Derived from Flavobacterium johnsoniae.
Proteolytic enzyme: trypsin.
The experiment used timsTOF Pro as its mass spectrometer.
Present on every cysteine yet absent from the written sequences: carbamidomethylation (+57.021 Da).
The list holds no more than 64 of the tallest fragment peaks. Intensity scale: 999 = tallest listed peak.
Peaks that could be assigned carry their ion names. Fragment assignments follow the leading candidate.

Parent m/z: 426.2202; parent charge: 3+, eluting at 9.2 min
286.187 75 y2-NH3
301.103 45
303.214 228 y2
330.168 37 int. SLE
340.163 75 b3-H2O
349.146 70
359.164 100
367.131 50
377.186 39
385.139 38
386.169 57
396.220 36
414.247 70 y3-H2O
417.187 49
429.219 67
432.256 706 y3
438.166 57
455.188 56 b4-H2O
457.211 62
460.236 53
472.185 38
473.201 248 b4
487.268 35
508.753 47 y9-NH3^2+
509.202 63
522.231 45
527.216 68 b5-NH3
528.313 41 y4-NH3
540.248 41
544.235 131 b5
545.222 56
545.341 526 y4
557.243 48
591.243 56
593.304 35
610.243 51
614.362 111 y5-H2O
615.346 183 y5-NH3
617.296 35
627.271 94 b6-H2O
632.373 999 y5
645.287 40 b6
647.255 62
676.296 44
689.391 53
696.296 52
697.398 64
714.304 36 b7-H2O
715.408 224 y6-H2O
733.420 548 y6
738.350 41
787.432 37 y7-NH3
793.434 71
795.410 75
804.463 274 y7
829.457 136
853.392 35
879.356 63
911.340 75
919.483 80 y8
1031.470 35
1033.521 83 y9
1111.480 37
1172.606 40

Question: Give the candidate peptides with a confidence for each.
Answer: DKNDATSLEKR, 0.99

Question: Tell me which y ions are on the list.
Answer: y2, y3, y4, y5, y6, y7, y8 and y9.

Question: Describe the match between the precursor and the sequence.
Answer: The computed m/z is 426.2212; the error is therefore -2.4 ppm.

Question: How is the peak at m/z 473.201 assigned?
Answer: Assignment for m/z 473.201: b4, i.e. the first 4 residues (DKND), charge 1+.

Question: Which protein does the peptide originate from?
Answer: Glyceraldehyde-3-phosphate dehydrogenase (SAMN05444388_102659, A0A1M5JR67), residues 167 to 177.